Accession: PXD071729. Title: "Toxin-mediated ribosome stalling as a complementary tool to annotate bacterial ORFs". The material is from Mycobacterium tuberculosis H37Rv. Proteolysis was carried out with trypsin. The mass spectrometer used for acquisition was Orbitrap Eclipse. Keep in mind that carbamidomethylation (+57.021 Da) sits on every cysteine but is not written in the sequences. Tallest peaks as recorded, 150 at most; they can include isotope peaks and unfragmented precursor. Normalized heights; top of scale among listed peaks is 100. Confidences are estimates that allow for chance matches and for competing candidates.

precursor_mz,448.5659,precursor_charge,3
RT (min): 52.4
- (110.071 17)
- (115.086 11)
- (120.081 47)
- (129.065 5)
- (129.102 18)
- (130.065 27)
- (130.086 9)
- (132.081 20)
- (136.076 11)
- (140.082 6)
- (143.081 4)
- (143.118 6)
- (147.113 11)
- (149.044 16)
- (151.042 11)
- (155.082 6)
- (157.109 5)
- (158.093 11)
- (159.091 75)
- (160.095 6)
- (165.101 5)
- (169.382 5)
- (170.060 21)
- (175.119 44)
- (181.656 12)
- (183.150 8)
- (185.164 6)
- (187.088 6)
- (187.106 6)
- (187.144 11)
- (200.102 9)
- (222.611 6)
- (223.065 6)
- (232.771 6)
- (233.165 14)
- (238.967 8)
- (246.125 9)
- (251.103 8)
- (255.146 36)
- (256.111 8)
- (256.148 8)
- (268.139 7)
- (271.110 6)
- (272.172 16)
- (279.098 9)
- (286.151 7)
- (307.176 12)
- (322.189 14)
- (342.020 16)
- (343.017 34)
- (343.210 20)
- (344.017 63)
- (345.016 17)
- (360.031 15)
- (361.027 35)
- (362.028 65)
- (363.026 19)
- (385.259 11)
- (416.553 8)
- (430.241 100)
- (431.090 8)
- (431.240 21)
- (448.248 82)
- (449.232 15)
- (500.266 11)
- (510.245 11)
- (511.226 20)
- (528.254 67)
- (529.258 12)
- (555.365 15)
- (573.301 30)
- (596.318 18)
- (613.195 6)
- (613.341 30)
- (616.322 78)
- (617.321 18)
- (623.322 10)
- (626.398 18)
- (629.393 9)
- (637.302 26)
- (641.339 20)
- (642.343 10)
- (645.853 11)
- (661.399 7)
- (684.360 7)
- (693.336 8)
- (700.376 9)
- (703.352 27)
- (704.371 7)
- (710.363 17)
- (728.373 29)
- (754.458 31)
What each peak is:
| m/z | ion |
|---|---|
| 157.109 | y1-H2O+ |
| 158.093 | y1-NH3+ |
| 159.091 | imm. W |
| 160.095 | imm. W isotope |
| 175.119 | y1+ |
| 255.146 | y2-NH3+ |
| 256.148 | y2-NH3+ isotope |
| 268.139 | b2-NH3+ |
| 272.172 | y2+ |
| 343.210 | y3+ |
| 430.241 | y4+ |
| 431.240 | y4+ isotope |
| 510.245 | b4-H2O+ |
| 511.226 | b4-NH3+ |
| 528.254 | b4+ |
| 529.258 | b4+ isotope |
| 613.341 | a5+ |
| 616.322 | y5+ |
| 617.321 | y5+ isotope |
| 623.322 | b5-H2O+ |
| 641.339 | b5+ |
| 642.343 | b5+ isotope |
| 700.376 | a6+ |
| 703.352 | y6+ |
| 710.363 | b6-H2O+ |
| 728.373 | b6+ |
Top candidate: QRENLSWSAPR
Confidence: 0.99
Not ruled out: -
PTMs: none | Explained intensity: 41% | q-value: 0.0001 | Species: Mycobacterium tuberculosis | Observed mass: 1342.676 Da | Residues the ladder does not order: Q1-N4
Probable second peptide in the scan: AAGAAGIPIR, 2+, precursor 448.77. Ions: b2+ 143.081, b3+ 200.102, y3+ 385.259, y5+ 555.365, y6+ 626.398, y8+ 754.458